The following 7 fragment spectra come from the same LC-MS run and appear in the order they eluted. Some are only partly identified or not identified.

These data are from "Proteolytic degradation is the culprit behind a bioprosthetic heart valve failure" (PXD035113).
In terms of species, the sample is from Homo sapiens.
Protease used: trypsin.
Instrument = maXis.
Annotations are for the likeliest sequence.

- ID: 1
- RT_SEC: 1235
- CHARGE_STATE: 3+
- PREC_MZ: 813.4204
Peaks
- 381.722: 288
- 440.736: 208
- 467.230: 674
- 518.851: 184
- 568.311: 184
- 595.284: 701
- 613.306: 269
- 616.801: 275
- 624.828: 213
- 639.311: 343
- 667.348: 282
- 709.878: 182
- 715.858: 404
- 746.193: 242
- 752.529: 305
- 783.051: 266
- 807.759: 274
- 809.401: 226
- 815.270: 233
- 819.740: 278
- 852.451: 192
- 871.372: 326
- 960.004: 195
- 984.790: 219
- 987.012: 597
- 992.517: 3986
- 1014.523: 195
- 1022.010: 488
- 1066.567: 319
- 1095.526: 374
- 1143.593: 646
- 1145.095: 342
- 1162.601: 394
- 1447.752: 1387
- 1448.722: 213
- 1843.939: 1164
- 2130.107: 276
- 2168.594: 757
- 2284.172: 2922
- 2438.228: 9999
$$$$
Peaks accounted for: none made
Peptide call: unassigned

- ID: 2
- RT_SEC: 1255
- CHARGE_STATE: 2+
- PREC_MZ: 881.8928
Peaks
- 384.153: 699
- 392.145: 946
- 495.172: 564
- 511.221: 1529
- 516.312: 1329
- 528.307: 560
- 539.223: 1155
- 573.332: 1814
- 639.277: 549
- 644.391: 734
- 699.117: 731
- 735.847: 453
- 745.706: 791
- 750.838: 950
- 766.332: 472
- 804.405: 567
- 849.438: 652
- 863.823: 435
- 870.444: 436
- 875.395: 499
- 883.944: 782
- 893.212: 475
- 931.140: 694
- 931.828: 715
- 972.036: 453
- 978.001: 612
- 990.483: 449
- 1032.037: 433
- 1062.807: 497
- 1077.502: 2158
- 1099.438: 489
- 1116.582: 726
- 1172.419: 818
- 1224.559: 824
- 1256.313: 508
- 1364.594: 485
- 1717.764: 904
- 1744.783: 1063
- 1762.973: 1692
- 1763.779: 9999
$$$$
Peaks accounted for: y5 at 516.312, y8 at 804.405, y9 at 990.483, y10 at 1077.502, y11 at 1224.559, y13^2 at 750.838, b3 at 392.145, b4 at 539.223, a4 at 511.221
Peptide call: FDEFFSE[+57.0215]GC[+57.0215]APGSKK
Certainty: low, 55%
Alternatives: FDEFFSEGC[+57.0215]APGSK[+57.0215]K (very low, 15%)
The doubt is over which residue is modified.

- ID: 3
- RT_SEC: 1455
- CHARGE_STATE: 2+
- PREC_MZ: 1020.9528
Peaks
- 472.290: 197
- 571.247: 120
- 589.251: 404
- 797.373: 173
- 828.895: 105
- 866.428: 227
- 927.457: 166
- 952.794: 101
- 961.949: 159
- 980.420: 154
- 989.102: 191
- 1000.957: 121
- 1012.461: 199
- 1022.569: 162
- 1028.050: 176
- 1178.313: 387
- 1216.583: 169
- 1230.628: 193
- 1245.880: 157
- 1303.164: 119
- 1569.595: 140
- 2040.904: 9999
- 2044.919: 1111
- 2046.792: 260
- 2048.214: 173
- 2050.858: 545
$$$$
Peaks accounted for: y4 at 472.290, b6 at 589.251, b14 at 1569.595, b6-H2O at 571.247, precursor at 2040.904
Peptide call: PDSSTTGPWC[+57.0215]YTTDPTVR
Certainty: low, 60%

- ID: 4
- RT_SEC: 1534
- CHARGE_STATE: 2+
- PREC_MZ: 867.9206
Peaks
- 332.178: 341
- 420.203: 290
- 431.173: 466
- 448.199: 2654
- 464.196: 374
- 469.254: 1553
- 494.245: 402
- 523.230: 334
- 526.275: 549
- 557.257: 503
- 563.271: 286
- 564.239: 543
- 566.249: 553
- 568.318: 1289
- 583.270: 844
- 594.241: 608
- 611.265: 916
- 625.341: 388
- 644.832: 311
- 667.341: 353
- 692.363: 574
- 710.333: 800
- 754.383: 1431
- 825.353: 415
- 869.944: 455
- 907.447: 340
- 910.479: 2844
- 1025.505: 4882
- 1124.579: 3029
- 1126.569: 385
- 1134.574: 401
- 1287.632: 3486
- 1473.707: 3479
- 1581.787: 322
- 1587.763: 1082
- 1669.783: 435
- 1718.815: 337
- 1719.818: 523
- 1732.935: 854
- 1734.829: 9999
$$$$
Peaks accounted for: y4 at 526.275, y5 at 625.341, y6 at 754.383, y8 at 910.479, y9 at 1025.505, y10 at 1124.579, y11 at 1287.632, y12 at 1473.707, y13 at 1587.763, b3 at 448.199, b4 at 611.265, b5 at 710.333, b6 at 825.353, b3-NH3 at 431.173, b4-NH3 at 594.241, a3 at 420.203, a4 at 583.270, precursor at 1734.829, internal-NWY at 464.196
Peptide call: FNWYVDGVEVH[+57.0215]NAK
Certainty: low, 45%
Alternatives: FNWYVDGVE[+57.0215]VHNAK (very low, 25%)
The doubt is over which residue is modified.

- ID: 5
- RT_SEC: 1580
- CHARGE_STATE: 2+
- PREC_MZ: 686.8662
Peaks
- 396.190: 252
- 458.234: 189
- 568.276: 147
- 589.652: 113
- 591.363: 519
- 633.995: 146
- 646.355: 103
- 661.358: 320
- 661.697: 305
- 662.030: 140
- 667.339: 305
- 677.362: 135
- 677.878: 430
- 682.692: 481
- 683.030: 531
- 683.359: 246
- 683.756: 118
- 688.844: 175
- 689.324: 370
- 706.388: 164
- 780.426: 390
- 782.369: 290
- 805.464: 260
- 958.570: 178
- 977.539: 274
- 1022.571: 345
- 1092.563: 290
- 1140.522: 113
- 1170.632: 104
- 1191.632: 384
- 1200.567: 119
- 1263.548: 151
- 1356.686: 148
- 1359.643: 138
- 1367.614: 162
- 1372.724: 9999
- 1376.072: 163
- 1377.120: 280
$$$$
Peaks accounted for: none made
Peptide call: not identified

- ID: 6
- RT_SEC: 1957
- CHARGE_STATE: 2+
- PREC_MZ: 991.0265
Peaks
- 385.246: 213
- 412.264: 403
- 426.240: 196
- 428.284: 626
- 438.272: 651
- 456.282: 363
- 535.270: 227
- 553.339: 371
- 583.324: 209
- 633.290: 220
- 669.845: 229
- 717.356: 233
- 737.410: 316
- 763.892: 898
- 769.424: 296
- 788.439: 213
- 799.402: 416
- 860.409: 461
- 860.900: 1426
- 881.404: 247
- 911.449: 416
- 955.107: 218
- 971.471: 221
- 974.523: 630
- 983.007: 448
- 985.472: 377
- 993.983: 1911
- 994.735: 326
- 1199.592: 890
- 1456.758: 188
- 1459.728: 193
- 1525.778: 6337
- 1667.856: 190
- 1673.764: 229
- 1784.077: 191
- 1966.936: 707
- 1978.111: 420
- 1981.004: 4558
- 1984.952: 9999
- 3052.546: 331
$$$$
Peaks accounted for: y15 at 1525.778, y17 at 1667.856, b4 at 385.246, b5 at 456.282, b6 at 553.339, b8 at 737.410, b5-H2O at 438.272
Peptide call: LTVAAPPSGGPGFLSIERPD
Certainty: moderate, 65%

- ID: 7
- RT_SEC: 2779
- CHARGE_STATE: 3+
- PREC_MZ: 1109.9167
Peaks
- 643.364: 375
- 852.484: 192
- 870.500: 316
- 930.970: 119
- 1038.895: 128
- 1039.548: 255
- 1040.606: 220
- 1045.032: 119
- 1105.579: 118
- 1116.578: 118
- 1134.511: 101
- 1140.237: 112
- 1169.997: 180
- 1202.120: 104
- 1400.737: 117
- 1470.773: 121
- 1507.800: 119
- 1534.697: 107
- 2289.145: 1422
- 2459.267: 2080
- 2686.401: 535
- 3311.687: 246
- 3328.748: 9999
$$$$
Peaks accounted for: none made
Peptide call: no reliable match